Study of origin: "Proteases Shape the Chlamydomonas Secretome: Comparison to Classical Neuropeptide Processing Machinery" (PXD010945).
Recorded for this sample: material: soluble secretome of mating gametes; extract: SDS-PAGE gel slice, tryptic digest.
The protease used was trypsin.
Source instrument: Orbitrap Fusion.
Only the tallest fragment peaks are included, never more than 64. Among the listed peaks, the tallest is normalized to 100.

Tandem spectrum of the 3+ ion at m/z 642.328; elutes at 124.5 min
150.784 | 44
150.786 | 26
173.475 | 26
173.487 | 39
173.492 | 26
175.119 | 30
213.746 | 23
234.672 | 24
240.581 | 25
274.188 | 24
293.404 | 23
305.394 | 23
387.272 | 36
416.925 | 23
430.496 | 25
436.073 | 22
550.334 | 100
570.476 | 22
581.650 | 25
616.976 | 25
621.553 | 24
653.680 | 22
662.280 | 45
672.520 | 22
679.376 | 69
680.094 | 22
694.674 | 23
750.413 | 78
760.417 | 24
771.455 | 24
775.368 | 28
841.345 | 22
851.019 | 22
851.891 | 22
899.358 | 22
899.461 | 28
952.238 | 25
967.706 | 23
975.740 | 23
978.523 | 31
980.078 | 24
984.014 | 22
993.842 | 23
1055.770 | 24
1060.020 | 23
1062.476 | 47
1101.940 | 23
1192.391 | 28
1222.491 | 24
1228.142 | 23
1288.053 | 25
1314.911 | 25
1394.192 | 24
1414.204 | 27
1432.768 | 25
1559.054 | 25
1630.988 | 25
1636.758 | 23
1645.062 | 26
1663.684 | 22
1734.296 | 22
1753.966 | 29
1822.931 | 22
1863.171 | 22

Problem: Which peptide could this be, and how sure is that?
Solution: AGLSADM[Oxidation]LATDLAEYLVR
ID confidence: 99%
Also possible: none in contention

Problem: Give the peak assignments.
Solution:
| m/z | ion |
|---|---|
| 175.119 | y1 |
| 274.188 | y2 |
| 387.272 | y3 |
| 550.334 | y4 |
| 679.376 | y5 |
| 750.413 | y6 |
| 978.523 | y8 |
| 662.280 | b7 |
| 775.368 | b8 |
| 1062.476 | b11 |

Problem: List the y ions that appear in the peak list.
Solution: y1, y2, y3, y4, y5, y6 and y8.